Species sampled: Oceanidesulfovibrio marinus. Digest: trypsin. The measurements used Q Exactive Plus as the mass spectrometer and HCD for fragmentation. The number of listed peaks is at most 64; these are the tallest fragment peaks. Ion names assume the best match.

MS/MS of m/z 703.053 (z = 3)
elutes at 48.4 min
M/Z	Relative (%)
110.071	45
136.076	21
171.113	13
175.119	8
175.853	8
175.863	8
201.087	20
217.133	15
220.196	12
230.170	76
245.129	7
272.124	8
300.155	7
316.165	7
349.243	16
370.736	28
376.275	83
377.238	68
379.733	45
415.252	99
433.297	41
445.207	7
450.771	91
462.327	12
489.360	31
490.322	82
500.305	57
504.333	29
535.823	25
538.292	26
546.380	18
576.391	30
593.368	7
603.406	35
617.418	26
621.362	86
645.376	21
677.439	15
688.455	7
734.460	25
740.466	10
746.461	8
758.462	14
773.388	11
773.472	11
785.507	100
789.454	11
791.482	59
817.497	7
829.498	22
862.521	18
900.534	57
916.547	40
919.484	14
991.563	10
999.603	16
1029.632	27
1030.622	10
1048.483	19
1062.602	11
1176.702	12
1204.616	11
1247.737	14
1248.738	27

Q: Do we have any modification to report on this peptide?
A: Yes. The peptide carries the following: a TMT 6/10/11-plex tag on the N-terminus.

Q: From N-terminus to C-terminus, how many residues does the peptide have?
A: 16 residues long.

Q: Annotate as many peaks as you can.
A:
- 175.12: y1 +R
- 919.48: y8
- 1204.62: y11 +GDL
- 377.24: b1 +(tmt)-F
- 490.32: b2 +I
- 603.41: b3 +L
- 740.47: b4 +H
- 370.74: b4++
- 538.29: b7++ +YGD
- 349.24: a1
- 462.33: a2
- 110.07: imm H
- 136.08: imm Y
- 230.17: cleaved tag

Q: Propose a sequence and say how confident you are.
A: (tmt)-FILHYGDLTDSTNLIR (99%)
Another precursor seems to contribute: (tmt)-FIMPAIQK(tmt), charge 2, m/z 703.44; its peaks: y1 376.28, y2 504.33, y3 617.42, b3 621.36, y4 688.46, y5 785.51, b5 789.45, y6 916.55, y7 1029.63